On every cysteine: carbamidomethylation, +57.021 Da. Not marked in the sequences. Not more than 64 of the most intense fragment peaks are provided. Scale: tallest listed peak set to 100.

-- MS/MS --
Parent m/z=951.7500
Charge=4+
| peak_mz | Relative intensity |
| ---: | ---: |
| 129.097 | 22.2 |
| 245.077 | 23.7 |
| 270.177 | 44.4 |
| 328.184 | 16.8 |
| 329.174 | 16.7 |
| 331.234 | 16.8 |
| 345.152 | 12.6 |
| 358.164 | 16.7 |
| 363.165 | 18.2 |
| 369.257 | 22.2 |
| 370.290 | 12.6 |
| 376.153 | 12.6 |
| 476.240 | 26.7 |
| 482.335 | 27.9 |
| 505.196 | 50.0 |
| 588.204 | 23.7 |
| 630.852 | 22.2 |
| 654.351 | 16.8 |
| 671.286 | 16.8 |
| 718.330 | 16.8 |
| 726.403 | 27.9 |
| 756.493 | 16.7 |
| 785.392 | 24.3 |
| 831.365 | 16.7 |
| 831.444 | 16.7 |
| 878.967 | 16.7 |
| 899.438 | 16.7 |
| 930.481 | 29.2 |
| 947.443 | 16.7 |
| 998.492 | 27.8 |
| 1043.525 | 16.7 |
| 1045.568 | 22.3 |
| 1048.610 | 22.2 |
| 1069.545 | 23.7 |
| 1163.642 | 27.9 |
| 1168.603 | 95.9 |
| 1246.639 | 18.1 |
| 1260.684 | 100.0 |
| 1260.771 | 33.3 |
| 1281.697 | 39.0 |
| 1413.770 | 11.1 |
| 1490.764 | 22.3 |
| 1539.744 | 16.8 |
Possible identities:
- AVVVIDENDNVIFSQLVDEITTEPDYEAALAVLKA (confidence 0.90)
Chemical formula: C170H271N39O59; Calculated monoisotopic mass: 3802.9404 Da; Cleavages seen: 11 of 34; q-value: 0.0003; Taxon: Escherichia coli; Measured neutral mass: 3802.971 Da; Stretches of unproven order: A1-V3, D6-E7, N8-V11, I12-T21, T22-E23, Y26-E27, A28-V32, L33-A35
Explained peaks:
245.077 internal-DE
270.177 b3
331.234 y3
358.164 internal-IDE
363.165 internal-FSQ
369.257 b4
376.153 internal-PDY
482.335 b5
505.196 internal-EPDY
630.852 y12^2
726.403 b7
756.493 y8
1048.610 y10
1163.642 y11
1168.603 b11
1260.684 y12
1490.764 y14

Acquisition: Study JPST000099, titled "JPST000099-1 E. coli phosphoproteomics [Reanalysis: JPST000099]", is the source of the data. The sample analysed here came from Escherichia coli. Recorded for this sample: extract: phosphopeptide enrichment. Cleavage enzyme: trypsin. Data acquired on TripleTOF 5600.